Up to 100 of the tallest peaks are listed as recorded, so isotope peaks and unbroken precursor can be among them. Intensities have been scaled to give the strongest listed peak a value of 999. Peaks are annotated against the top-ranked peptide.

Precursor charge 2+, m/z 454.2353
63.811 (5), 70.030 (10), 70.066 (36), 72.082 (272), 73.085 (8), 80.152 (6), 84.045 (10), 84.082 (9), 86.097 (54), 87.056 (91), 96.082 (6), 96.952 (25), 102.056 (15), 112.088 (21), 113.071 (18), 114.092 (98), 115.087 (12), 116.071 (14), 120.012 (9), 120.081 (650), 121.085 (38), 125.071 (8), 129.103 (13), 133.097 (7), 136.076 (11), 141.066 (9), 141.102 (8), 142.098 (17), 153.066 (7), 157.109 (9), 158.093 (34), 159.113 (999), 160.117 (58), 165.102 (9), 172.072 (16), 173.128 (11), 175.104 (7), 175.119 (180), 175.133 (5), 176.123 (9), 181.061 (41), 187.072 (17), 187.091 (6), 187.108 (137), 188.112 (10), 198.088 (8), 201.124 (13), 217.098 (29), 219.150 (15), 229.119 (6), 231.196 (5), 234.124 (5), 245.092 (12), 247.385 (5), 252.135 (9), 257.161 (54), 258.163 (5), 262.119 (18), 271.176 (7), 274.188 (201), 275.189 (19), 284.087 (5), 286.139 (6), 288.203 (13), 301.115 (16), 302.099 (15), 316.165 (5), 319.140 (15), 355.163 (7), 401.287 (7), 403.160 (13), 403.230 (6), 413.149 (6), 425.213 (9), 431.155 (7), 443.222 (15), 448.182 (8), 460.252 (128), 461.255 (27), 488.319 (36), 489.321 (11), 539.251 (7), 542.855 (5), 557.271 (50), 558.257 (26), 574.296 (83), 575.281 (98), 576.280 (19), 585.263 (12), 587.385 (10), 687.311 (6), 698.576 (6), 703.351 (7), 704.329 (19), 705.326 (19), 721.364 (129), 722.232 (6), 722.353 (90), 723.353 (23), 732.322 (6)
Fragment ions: imm. V at 72.082 | imm. V+i at 73.085 | imm. E-H2O at 84.045 | imm. N at 87.056 | imm. E at 102.056 | imm. R-NH3 at 112.088 | imm. F at 120.081 | imm. F+i at 121.085 | y1-H2O at 157.109 | y1-NH3 at 158.093 | a2 at 159.113 | a2+i at 160.117 | internal NG at 172.072 | y1 at 175.119 | y1+i at 176.123 | internal GE at 187.072 | b2 at 187.108 | b2+i at 188.112 | internal EV-CO at 201.124 | internal EV at 229.119 | internal FN-CO at 234.124 | y2-NH3 at 257.161 | y2-NH3+i at 258.163 | internal FN at 262.119 | y2 at 274.188 | y2+i at 275.189 | internal GEV at 286.139 | internal NGE at 301.115 | b3-H2O at 316.165 | internal FNG at 319.140 | y3 at 403.230 | y4-NH3 at 443.222 | internal FNGE at 448.182 | y4 at 460.252 | y4+i at 461.255 | y5-NH3 at 557.271 | y5 at 574.296 | y6-H2O at 703.351 | y6 at 721.364
Shortlist:
1. SVFNGEVR, 99%
PTMs: none
Error: +0.1 ppm
Explained intensity: 77%
Bond coverage: 6 of 7
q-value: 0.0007
Order taken from the database: S1-V2

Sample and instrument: The protein sample was treated with trypsin for digestion. Fragmentation method: HCD.